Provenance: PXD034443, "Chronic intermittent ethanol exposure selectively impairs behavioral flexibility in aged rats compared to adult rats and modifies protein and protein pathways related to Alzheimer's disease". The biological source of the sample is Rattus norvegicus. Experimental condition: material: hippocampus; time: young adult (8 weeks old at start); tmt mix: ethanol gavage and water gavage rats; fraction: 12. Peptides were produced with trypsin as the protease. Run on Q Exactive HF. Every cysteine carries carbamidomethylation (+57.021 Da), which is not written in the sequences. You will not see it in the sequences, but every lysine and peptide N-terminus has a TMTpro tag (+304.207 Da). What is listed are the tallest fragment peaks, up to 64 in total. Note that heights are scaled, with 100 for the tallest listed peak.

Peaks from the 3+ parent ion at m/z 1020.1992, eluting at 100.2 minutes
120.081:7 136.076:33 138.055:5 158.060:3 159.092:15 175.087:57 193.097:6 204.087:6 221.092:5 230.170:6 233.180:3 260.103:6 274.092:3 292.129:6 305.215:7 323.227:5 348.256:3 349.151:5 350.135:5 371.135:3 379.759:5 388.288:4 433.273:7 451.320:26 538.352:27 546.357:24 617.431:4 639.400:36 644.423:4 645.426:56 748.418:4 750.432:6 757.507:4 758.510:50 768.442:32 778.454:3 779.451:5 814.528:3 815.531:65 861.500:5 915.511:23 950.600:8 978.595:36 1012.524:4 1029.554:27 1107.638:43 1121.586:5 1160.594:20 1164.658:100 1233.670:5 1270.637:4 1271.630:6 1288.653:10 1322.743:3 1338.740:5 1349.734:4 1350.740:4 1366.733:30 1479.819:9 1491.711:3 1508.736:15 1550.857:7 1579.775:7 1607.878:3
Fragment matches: b9 (1164.658), b6 (815.531), b4 (645.426), b5 (758.510), b8 (1107.638), b7 (978.595), y3 (639.400), imm Y (136.076), y4 (768.442), b10 (1366.733), y6 (1029.554), y2 (538.352), y1 (451.320), b3 (546.357), y5 (915.511), y7 (1160.594), y10 (1508.736), imm W (159.092), y8 (1288.653), b11 (1479.819), a7 (950.600), y11 (1579.775), b2 (433.273), cleaved tag (305.215), b12 (1550.857), imm F (120.081), int. GY-CO (193.097), int. YQ (292.129), int. GW[Oxidation] (260.103), y8-NH3 (1271.630), y4-H2O (750.432), int. GYE (350.135), int. GYQ (349.151), a10 (1338.740), int. GY (221.092), y8-H2O (1270.637), y6-NH3 (1012.524), a4 (617.431), b13 (1607.878), y10-NH3 (1491.711)
Proposed sequence: GALVLGYEGW[Oxidation]LAGYQMNFETSK (confident, 99%)
Chemical formula: C128[13C]14H214N28[15N]4O40S | Precursor error: -0.3 ppm | Explained intensity: 84% | Bond coverage: 20 of 21 | Precursor neutral mass: 3057.576 Da